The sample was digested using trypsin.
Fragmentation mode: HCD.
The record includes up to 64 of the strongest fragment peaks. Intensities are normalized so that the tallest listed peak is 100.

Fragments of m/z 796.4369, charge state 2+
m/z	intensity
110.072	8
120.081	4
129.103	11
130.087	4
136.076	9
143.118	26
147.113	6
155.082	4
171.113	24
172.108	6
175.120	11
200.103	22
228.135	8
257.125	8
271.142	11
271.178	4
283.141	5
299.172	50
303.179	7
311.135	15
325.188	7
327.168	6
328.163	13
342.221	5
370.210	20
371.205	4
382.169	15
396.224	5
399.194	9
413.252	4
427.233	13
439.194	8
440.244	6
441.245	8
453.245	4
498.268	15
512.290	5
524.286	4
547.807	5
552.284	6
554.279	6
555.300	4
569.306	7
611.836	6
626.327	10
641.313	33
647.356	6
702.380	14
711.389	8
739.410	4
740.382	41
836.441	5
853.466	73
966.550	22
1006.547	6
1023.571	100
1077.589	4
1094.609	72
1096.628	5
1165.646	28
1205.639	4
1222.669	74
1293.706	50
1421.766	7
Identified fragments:
mz,ion
110.072,imm H
143.118,a2
171.113,b2
172.108,QA-CO internal
175.120,y1
200.103,QA internal
228.135,VQ internal
257.125,QAG internal
271.142,AGAA internal
271.178,a3
299.172,b3
303.179,y3
328.163,QAGA internal
370.210,b4
427.233,b5
498.268,b6
512.290,y10(2+)
547.807,y11(2+)
552.284,b7-NH3
554.279,y5
569.306,b7
611.836,y13(2+)
626.327,b8
641.313,y6
647.356,y14(2+)
702.380,y15-H2O(2+)
711.389,y15(2+)
739.410,b9
740.382,y7
836.441,y8-NH3
853.466,y8
966.550,y9
1006.547,y10-NH3
1023.571,y10
1077.589,y11-NH3
1094.609,y11
1165.646,y12
1205.639,y13-NH3
1222.669,y13
1293.706,y14
1421.766,y15
Proposed peptides:
* AVQAGAAGIIVSNHGAR	high, 99%
Molecular formula: C67H114N24O21
Calculated monoisotopic mass: 1590.8590 Da
Error: +0.1 ppm
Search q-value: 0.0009
Neutral mass: 1590.859 Da
Termini: one end was not made by the enzyme